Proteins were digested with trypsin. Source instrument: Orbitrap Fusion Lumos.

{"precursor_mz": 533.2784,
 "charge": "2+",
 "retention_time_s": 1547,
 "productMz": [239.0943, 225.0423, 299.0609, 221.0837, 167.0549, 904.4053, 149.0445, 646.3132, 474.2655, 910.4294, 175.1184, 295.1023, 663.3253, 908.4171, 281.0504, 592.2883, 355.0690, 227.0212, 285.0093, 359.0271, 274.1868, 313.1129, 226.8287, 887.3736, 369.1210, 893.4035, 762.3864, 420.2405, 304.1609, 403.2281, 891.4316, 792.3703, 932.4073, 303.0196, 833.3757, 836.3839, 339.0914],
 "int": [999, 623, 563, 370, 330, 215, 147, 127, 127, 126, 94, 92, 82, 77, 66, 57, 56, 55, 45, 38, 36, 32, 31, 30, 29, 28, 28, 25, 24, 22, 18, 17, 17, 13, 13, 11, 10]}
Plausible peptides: {"(+304.21)-DGDAVER": "probable"}
Modifications: a TMTpro tag on the N-terminus
Formula: C37[13C]7H73N11[15N]2O17
Precursor mass error: -0.0 ppm
Intensity explained: 13%
Cleavages seen: 5 of 6
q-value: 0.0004
Observed mass: 1064.542 Da
Order taken from the database: G2-D3
Ion assignments: {"y1+": 175.12, "y2+": 304.16, "y3+": 403.23, "y4+": 474.27, "y6+": 646.31, "b1+": 420.24, "b3+": 592.29, "b4+": 663.33, "b5+": 762.39, "b6+": 891.43}